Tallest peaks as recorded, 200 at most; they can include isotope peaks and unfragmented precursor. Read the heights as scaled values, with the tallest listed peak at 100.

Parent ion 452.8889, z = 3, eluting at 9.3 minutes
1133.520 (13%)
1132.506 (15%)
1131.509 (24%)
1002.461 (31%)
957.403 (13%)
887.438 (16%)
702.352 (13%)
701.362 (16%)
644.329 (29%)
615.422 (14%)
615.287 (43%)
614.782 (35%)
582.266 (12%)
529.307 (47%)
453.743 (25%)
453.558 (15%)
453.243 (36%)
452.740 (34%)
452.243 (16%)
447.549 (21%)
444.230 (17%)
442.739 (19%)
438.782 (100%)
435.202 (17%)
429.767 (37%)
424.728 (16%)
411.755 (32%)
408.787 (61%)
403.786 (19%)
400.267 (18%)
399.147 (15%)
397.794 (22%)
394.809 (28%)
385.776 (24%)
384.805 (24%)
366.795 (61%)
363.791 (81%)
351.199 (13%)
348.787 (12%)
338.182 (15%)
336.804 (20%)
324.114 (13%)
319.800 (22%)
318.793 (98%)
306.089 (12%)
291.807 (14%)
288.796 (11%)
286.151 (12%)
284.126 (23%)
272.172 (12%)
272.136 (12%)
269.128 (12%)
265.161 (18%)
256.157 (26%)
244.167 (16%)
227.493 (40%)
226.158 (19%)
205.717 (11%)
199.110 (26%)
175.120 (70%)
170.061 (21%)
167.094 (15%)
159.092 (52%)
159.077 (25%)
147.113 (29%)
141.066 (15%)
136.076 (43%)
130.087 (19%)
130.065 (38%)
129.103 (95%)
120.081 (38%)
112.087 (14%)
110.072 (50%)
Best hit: KPEDWD(cam)ERPK 75%
Observed mass: 1355.645 Da
Explained peaks: 129.10: y1-H2O; 159.09: Imm-W; 529.31: y4; 615.29: y9++ iso1; 614.78: y9++; 1002.46: y7; 147.11: y1; 256.16: y4-H2O++; 1131.51: y8; 130.09: y1-NH3; 226.16: b2; 400.27: y3; 265.16: y4++; 444.23: y6++; 701.36: y5; 244.17: y2; 887.44: y6; 1132.51: y8 iso1; 112.09: Imm-R-NH3; 957.40: b7

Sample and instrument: Origin (species): Homo sapiens. Digest: trypsin. The measurements used Q Exactive HF as the mass spectrometer and HCD for fragmentation.